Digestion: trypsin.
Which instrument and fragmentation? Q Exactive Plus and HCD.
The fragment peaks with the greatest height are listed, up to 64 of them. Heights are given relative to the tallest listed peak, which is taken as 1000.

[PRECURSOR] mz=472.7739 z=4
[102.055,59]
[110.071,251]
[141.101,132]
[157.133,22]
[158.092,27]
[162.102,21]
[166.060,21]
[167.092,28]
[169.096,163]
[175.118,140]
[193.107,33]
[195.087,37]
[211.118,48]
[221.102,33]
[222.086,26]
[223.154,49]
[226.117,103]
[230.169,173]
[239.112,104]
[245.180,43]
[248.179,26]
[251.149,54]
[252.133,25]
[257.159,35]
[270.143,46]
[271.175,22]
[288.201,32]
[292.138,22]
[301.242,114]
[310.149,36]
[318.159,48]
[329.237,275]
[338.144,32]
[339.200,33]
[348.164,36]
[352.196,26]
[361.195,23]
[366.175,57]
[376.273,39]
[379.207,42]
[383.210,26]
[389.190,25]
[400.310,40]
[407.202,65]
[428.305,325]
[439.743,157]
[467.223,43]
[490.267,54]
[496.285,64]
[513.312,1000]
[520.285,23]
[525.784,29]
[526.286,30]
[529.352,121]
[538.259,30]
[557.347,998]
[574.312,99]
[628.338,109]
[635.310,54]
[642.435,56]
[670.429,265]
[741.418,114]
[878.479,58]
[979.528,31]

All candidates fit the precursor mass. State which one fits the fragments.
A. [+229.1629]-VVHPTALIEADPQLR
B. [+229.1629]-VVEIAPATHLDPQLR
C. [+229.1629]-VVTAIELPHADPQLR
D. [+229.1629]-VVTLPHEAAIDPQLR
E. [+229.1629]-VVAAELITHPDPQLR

Candidate B, [+229.1629]-VVEIAPATHLDPQLR. Matched ions (b and y): 7 for A, 17 for B, 8 for C, 10 for D and 7 for E.

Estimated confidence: 99%
Fragment assignments: 175.118: y1 | 288.201: y2 | 513.312: y4 | 257.159: y4(2+) | 628.338: y5 | 741.418: y6 | 878.479: y7 | 439.743: y7(2+) | 979.528: y8 | 490.267: y8(2+) | 525.784: y9(2+) | 574.312: y10(2+) | 383.210: y10(3+) | 329.237: b1 | 428.305: b2 | 557.347: b3 | 670.429: b4 | 158.092: y1-17 | 271.175: y2-17 | 496.285: y4-17 | 301.242: a1 | 400.310: a2 | 529.352: a3 | 642.435: a4 | 141.101: int(AP-28) | 169.096: int(AP) | 211.118: int(TH-28) | 221.102: int(TH-18) | 223.154: int(HL-28) | 226.117: int(PQ) | 239.112: int(TH) | 251.149: int(HL) | 252.133: int(PAT-18) | 270.143: int(PAT) | 292.138: int(ATH-18) | 310.149: int(ATH) | 339.200: int(PQL) | 352.196: int(THL) | 366.175: int(HLD) | 407.202: int(PATH) | 467.223: int(THLD) | 520.285: int(PATHL) | 635.310: int(PATHLD) | 102.055: Imm-E | 110.071: Imm-H | 230.169: cleaved tag | 526.286: y9(2+) isotope